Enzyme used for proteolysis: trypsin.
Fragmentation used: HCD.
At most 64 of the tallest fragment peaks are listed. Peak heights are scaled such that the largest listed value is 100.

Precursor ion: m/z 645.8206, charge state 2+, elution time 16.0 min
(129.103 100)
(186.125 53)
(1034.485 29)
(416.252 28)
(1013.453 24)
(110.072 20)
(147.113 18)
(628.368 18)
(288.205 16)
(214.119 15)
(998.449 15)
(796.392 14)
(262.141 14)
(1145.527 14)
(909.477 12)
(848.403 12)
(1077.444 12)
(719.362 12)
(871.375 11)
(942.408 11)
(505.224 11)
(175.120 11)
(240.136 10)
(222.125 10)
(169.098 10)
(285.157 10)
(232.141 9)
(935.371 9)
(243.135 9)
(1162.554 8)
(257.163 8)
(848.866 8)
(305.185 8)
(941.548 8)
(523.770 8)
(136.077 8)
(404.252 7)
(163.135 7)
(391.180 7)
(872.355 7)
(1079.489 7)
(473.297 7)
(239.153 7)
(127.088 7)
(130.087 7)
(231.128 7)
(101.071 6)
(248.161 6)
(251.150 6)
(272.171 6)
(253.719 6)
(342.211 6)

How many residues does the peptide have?
A total of 10 residues.

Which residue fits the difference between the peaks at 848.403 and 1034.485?
The peaks are 186.082 apart, matching tryptophan (W) with residue mass 186.079.

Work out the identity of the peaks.
y1 at 147.113; y2 at 262.141; y3 at 391.180; y4 at 505.224; y6 at 719.362; y7 at 848.403; y8 at 1034.485; y9 at 1162.554; b2 at 257.163; y1-H2O at 129.103; y1-NH3 at 130.087; y9-NH3 at 1145.527; b2-H2O at 239.153; b2-NH3 at 240.136; imm(Q) at 101.071

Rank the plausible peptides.
* KQWETLNEDK, 0.99

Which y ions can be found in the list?
y1, y2, y3, y4, y6, y7, y8 and y9.

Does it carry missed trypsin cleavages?
The count is 1, after K1.

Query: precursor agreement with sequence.
Error +1.1 ppm vs. calculated m/z 645.8199.

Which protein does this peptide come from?
rRNA methyltransferase 1, mitochondrial (MRM1, P25270), residues 47 to 56.